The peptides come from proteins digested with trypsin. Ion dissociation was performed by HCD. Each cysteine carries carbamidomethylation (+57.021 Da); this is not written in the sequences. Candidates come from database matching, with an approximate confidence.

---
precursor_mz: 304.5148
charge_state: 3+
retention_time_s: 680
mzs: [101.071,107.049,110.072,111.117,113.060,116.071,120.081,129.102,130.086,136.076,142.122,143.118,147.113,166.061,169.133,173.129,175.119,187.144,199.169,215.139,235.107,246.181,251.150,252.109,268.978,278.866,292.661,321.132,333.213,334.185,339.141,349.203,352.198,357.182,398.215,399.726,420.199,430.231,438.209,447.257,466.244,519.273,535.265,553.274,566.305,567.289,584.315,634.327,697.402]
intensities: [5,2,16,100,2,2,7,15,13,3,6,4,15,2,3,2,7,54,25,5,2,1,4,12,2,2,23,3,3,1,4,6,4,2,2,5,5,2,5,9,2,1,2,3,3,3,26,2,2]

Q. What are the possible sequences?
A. ITIHNSVK
Conf.: confident

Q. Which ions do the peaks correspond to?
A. y1 (147.113); y2 (246.181); y3 (333.213); y4 (447.257); y5 (584.315); y5 2+ (292.661); y6 (697.402); y6 2+ (349.203); y7 2+ (399.726); b2 (215.139); y1-H2O (129.102); y1-NH3 (130.086); y4-NH3 (430.231); y5-H2O (566.305); y5-NH3 (567.289); a2 (187.144); internal-IH (251.150); internal-HN (252.109); internal-HNS-H2O (321.132); internal-TIH-H2O (334.185); internal-HNS (339.141); internal-TIH (352.198); internal-HNSV (438.209); internal-TIHN (466.244); imm. H (110.072)